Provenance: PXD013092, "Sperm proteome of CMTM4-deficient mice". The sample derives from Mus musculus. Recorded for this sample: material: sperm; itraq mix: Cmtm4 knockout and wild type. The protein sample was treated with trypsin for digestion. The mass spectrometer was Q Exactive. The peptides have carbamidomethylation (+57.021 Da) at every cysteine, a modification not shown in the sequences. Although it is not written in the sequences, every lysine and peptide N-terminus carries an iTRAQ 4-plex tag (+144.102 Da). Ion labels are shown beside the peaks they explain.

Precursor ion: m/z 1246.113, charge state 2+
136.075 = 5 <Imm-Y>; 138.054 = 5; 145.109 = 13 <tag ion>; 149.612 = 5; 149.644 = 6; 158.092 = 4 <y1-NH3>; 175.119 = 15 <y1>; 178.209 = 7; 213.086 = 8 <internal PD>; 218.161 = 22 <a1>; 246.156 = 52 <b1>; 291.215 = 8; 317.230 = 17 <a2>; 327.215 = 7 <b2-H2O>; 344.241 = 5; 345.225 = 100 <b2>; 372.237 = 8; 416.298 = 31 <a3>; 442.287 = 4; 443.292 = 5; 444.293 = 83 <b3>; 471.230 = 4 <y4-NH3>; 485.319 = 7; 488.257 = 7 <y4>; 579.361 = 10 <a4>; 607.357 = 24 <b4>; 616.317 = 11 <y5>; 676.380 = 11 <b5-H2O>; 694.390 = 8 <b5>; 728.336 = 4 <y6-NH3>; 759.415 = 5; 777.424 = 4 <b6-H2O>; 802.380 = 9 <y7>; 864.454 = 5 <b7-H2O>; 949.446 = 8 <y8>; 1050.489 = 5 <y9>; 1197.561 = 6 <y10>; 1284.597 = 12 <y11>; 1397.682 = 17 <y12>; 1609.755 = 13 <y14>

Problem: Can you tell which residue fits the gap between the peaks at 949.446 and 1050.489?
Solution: The gap is 101.043, which matches threonine (T), residue mass 101.048.

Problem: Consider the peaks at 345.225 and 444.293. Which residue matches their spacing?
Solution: The spacing of 99.068 matches valine (V), whose residue mass is 99.068.

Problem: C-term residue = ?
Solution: Arginine (R).

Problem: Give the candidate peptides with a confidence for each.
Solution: TVVYSTSPDISFTFGEQNQAR
Est. probability: 99%

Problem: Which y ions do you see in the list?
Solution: y1, y4, y5, y7, y8, y9, y10, y11, y12 and y14.